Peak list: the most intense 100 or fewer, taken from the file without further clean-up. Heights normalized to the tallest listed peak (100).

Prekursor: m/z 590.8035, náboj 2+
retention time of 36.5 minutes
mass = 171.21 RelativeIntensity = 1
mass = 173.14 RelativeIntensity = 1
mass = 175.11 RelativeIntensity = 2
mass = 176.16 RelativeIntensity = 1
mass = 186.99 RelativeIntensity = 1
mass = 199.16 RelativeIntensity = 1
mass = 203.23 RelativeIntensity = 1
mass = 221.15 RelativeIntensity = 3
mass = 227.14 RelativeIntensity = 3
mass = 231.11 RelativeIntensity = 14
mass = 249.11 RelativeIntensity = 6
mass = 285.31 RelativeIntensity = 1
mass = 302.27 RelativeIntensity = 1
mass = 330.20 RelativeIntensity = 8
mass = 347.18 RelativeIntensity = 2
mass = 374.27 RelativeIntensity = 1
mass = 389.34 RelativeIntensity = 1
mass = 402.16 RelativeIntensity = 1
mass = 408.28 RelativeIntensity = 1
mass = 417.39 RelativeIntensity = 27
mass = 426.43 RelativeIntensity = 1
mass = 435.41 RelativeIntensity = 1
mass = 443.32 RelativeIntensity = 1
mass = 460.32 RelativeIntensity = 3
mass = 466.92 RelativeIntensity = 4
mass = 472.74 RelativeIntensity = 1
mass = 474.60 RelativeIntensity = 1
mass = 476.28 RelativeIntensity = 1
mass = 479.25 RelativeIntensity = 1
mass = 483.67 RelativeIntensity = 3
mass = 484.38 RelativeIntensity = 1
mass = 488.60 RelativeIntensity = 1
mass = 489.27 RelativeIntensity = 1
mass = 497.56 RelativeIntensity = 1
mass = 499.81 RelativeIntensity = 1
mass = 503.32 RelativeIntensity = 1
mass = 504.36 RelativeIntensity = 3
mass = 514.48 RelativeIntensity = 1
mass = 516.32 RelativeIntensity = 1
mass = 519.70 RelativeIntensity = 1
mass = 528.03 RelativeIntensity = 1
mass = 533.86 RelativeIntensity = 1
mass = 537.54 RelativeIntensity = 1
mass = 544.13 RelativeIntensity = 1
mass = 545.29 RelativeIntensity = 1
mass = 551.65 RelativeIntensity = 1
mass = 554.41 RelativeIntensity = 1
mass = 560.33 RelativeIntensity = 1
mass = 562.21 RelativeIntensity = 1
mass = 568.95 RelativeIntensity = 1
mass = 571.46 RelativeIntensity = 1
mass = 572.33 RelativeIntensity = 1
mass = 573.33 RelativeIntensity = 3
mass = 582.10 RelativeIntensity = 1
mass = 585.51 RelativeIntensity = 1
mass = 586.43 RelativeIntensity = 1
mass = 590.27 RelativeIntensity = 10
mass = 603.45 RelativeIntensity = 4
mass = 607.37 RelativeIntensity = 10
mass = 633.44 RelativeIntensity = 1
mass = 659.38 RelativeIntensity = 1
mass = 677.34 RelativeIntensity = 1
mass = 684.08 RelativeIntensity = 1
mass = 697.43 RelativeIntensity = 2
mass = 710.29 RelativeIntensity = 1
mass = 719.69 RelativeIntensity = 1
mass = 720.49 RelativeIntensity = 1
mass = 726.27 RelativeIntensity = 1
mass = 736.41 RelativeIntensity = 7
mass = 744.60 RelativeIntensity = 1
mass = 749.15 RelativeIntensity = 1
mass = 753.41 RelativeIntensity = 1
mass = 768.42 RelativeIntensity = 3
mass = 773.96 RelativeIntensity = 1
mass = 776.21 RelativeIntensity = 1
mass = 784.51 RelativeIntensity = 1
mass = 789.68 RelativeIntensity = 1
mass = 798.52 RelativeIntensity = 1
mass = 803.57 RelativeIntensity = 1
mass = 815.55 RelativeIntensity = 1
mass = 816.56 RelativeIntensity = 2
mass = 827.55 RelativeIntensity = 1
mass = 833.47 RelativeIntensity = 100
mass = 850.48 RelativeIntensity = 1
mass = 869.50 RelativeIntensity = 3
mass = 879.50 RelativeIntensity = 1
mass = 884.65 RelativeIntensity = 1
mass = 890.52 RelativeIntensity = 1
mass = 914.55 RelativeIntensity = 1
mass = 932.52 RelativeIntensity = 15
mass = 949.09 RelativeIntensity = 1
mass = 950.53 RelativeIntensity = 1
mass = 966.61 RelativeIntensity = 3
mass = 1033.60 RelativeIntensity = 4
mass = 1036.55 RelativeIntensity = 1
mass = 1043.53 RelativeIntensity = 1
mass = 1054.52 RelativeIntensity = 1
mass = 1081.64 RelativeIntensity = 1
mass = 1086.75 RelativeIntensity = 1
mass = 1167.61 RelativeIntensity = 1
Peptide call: FTVPEFLGDR [0.99]
Mods: none; Elemental formula: C55H81N13O16; Calculated mass: 1179.5924 Da; Explained intensity: 67%; Bonds covered: 8 of 9; Observed mass: 1179.592 Da; Residues whose order the peaks leave open: G8-D9
Explained peaks: 175.11 y1+, 221.15 a2+, 231.11 b2-H2O+, 249.11 b2+, 330.20 b3-H2O+ or y3-NH3+, 347.18 y3+, 417.39 y7++ or a4+, 460.32 y4+, 466.92 y8++, 607.37 y5+, 736.41 y6+, 833.47 y7+, 932.52 y8+, 1033.60 y9+

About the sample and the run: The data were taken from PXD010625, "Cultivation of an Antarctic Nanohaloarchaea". Experimental condition: run type: fraction series; organism: Candidatus Nanohaloarchaeum antarcticus with Halorubrum lacusprofundi (enrichment co-culture); material: cells (whole cell protein extract); extract: SDS-PAGE gel slice, in-gel trypsin digest; fraction: gel slice 95-175 kDa. Cleaved with trypsin. Mass spectrometer used: Orbitrap Fusion Lumos. Fragment tolerance: 0.5 m/z.